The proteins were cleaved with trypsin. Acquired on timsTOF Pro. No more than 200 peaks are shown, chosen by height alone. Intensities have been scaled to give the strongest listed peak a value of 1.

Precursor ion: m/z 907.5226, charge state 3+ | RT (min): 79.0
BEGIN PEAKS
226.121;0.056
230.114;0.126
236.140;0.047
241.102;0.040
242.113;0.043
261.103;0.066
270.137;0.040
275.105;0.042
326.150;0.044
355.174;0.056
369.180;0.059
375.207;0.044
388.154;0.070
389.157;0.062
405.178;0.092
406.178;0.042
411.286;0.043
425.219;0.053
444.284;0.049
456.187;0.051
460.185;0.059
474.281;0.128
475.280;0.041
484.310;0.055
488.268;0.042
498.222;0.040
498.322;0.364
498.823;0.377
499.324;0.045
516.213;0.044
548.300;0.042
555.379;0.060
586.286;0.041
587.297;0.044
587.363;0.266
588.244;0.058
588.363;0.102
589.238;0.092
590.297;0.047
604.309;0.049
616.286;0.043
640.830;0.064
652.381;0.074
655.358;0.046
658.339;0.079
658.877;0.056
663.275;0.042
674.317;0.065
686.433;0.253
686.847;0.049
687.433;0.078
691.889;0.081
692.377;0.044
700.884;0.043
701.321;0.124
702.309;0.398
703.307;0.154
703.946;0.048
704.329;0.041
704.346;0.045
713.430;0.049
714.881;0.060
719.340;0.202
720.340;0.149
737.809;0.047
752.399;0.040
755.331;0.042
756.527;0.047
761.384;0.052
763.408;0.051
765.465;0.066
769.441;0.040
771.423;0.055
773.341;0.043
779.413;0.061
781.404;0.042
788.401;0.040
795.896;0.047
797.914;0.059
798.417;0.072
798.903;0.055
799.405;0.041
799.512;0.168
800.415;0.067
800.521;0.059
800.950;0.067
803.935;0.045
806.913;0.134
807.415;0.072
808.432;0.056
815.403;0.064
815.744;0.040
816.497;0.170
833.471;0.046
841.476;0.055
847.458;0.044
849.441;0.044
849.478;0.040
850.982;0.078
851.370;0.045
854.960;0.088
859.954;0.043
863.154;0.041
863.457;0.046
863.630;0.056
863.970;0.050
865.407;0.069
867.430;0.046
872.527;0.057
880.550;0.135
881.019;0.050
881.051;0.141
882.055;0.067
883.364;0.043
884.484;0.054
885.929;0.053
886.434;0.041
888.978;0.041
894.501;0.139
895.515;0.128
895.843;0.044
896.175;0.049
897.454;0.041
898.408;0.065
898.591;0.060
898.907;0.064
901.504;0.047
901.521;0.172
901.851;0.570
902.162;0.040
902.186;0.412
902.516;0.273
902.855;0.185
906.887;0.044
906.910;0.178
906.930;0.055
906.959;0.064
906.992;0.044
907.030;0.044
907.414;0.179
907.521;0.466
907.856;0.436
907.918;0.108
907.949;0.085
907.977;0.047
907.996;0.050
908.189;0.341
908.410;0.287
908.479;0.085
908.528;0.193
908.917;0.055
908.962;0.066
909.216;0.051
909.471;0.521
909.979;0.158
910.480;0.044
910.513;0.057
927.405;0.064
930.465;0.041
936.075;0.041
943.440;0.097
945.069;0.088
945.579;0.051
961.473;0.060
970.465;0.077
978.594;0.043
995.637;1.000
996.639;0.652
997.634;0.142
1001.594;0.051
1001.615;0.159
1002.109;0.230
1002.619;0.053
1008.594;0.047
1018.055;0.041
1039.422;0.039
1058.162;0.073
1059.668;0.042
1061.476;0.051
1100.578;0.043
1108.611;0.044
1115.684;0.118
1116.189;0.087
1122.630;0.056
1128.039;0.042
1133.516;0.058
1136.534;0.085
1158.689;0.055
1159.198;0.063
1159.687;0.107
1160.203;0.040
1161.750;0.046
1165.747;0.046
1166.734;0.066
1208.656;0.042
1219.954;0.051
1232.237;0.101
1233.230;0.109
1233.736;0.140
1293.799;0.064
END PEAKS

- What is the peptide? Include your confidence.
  {"QEFSNLLEKPQLQGIPVLVLGNKR": "99%"}

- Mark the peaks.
  474.281 [y4] | 587.363 [y5] | 686.433 [y6] | 799.512 [y7] | 898.591 [y8] | 995.637 [y9] | 498.322 [y9^2] | 1165.747 [y11] | 1293.799 [y12] | 703.946 [y13^2] | 816.497 [y15^2] | 880.550 [y16^2] | 945.069 [y17^2] | 1001.615 [y18^2] | 1058.162 [y19^2] | 1158.689 [y21^2] | 1232.237 [y22^2] | 405.178 [b3] | 719.340 [b6] | 961.473 [b8] | 806.913 [b14^2] | 863.457 [b15^2] | 1018.055 [b18^2] | 978.594 [y9-NH3] | 936.075 [y17-H2O^2] | 388.154 [b3-NH3] | 588.244 [b5-H2O] | 701.321 [b6-H2O] | 702.309 [b6-NH3] | 815.403 [b7-NH3] | 943.440 [b8-H2O] | 797.914 [b14-H2O^2] | 798.417 [b14-NH3^2] | 854.960 [b15-NH3^2] | 230.114 [a2] | 901.521 [p-H2O^3] | 901.851 [p-NH3^3] | 907.521 [p^3] | 226.121 [PQ internal] | 484.310 [LLEK internal] | 406.178 [b3+i] | 475.280 [y4+i] | 498.823 [y9^2+i] | 499.324 [y9^2+2i] | 588.363 [y5+i] | 687.433 [y6+i] | 703.307 [b6-NH3+i] | 720.340 [b6+i] | 800.521 [y7+i] | 807.415 [b14^2+i] | 881.051 [y16^2+i] | 902.186 [p-NH3^3+i] | 902.516 [p-NH3^3+2i] | 902.855 [p-NH3^3+3i] | 907.856 [p^3+i] | 945.579 [y17^2+i] | 996.639 [y9+i] | 997.634 [y9+2i] | 1002.109 [y18^2+i] | 1002.619 [y18^2+2i] | 1159.198 [y21^2+i]

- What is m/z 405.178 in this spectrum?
  m/z 405.178 is due to b3, that is, the first 3 residues (QEF), charge 1+.

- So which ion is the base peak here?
  That's y9 at m/z 995.637, in other words the last 9 residues (PVLVLGNKR), charge 1+.

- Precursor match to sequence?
  Error in ppm: +2.7 (calculated m/z 907.5201).